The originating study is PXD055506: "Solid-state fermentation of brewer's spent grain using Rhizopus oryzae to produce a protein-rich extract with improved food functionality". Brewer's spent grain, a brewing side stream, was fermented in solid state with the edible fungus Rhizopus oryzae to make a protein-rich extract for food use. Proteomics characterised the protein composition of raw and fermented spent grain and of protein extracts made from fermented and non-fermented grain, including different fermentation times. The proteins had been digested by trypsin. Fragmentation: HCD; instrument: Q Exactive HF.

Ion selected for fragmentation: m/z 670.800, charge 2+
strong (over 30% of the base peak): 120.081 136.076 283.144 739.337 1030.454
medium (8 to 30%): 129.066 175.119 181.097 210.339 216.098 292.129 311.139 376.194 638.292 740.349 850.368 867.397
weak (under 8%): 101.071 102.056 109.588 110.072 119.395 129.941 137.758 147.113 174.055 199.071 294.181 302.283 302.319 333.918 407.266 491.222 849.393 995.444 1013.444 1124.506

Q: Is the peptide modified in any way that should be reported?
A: None to report.

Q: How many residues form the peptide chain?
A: Its length is 10 residues.

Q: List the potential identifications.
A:
1. FYYQTFDSNR 99%

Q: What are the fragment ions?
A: imm. Q = 101.071; imm. F = 120.081; imm. Y = 136.076; y1 = 175.119; a2 = 283.144; internal YQ = 292.129; b2 = 311.139; y3 = 376.194; y4 = 491.222; y5 = 638.292; y6 = 739.337; y7-H2O = 849.393; b6 = 850.368; y7 = 867.397; y8 = 1030.454

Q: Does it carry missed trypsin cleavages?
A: No.